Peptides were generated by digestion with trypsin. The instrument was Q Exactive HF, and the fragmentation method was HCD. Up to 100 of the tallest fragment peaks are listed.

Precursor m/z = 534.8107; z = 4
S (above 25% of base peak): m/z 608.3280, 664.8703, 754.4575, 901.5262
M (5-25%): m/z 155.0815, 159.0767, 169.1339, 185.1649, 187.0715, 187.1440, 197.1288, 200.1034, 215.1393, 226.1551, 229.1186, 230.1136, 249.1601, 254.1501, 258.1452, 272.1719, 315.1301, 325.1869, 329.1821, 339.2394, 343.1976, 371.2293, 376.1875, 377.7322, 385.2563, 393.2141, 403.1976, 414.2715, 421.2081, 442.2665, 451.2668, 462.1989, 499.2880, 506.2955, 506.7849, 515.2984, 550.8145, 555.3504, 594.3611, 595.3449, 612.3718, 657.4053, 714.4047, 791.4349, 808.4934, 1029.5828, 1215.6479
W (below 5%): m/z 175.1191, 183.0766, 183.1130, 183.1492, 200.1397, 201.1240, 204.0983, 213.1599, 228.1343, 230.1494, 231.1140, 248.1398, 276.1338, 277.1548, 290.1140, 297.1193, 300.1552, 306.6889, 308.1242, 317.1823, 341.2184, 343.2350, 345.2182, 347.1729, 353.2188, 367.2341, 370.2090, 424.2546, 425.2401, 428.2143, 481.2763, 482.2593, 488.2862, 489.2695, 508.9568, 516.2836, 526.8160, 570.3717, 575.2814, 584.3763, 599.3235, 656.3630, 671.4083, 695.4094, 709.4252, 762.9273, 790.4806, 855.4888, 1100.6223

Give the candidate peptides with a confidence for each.
ITQVIGPVIDAQFPSGKLPR 99%

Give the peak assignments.
155.0815 int(GP), 159.0767 int(DA-28), 175.1191 y1, 185.1649 int(VI-28), 187.0715 int(DA), 187.1440 a2, 197.1288 b2-18, 200.1034 int(AQ), 200.1397 int(QV-28), 201.1240 int(ID-28), 213.1599 int(VI), 215.1393 b2, 228.1343 int(QV), 229.1186 int(ID), 230.1136 int(TQ), 248.1398 int(QF-28), 254.1501 int(GPV), 272.1719 y2, 276.1338 int(QF), 300.1552 int(IDA), 315.1301 int(DAQ), 325.1869 b3-18, 329.1821 int(TQV), 339.2394 int(KLP), 341.2184 int(QVI), 343.1976 b3, 347.1729 int(AQF), 367.2341 int(VIGP), 370.2090 int(PSGK), 377.7322 y7(2+), 385.2563 y3, 414.2715 a4, 424.2546 b4-18, 425.2401 b4-17, 428.2143 int(IDAQ), 442.2665 b4, 451.2668 y8(2+), 462.1989 int(DAQF), 481.2763 y18(4+), 506.2955 y9-18(2+), 506.7849 y9-17(2+), 508.9568 y14(3+), 515.2984 y9(2+), 550.8145 y10(2+), 555.3504 b5, 570.3717 y5, 584.3763 a6, 594.3611 b6-18, 595.3449 b6-17, 599.3235 y11-18(2+), 608.3280 y11(2+), 612.3718 b6, 656.3630 y12-17(2+), 657.4053 y6, 664.8703 y12(2+), 709.4252 b7, 714.4047 y13(2+), 754.4575 y7, 762.9273 y14(2+), 790.4806 b8-18, 791.4349 y15(2+), 808.4934 b8, 901.5262 y8, 1029.5828 y9, 1100.6223 y10, 1215.6479 y11